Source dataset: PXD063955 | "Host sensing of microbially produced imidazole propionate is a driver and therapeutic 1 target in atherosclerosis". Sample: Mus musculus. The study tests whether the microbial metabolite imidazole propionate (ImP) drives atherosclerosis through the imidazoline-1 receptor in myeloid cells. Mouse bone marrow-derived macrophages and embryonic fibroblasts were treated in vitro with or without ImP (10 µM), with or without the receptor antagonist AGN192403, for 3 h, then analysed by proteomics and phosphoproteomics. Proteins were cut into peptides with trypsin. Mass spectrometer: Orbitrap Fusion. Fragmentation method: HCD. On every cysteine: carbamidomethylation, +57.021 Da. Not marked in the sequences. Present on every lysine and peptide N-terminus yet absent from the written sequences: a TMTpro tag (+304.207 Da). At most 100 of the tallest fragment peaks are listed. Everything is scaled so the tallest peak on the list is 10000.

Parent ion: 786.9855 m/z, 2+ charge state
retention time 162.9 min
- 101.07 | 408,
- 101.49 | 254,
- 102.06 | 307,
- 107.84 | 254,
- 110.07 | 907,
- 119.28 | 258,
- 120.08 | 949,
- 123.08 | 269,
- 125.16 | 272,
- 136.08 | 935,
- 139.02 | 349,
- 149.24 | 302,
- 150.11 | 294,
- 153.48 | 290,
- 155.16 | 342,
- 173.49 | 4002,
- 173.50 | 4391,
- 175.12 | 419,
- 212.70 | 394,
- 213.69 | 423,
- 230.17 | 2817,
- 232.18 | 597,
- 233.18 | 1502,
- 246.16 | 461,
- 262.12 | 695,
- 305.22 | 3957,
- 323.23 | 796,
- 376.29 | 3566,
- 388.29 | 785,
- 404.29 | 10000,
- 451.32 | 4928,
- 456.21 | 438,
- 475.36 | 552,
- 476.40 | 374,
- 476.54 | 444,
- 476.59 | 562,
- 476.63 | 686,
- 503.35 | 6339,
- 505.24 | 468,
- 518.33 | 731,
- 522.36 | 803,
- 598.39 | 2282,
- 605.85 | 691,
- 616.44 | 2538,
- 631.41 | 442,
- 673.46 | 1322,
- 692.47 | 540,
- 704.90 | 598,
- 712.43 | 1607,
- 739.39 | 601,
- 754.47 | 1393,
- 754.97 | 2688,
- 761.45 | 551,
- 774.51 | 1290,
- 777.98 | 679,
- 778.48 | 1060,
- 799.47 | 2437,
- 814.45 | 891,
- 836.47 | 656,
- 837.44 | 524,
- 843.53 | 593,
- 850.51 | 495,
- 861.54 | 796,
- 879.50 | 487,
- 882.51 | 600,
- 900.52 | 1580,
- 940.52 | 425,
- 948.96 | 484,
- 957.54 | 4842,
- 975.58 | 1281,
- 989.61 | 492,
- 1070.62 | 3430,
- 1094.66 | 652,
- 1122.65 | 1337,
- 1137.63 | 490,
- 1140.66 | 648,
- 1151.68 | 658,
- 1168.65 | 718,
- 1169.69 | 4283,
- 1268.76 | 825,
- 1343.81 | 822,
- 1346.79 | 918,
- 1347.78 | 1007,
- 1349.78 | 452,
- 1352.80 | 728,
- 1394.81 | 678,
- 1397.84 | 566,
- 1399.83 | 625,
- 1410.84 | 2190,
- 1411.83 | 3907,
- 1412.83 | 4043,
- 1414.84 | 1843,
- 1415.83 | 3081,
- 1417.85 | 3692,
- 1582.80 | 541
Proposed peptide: VVLGTSNFK, 99%
Molecular formula: C60[13C]14H123N13[15N]4O19 | Source protein: Transferrin receptor protein 1 (Tfrc, Q62351) | Location: 490-498 | Observed mass: 1571.956 Da | Order taken from the database: none
Assigned peaks: 120.08 -> immonium F, 262.12 -> internal NF, 305.22 -> tag ion, 376.29 -> a1, 404.29 -> b1, 451.32 -> y1, 475.36 -> a2, 503.35 -> b2, 598.39 -> y2, 616.44 -> b3, 673.46 -> b4, 712.43 -> y3, 774.51 -> b5, 777.98 -> precursor-H2O^2+, 778.48 -> precursor-NH3^2+, 799.47 -> y4, 843.53 -> b6-H2O, 861.54 -> b6, 882.51 -> y5-H2O, 900.52 -> y5, 940.52 -> y6-NH3, 957.54 -> y6, 975.58 -> b7, 1070.62 -> y7, 1094.66 -> a8, 1122.65 -> b8, 1151.68 -> y8-H2O, 1169.69 -> y8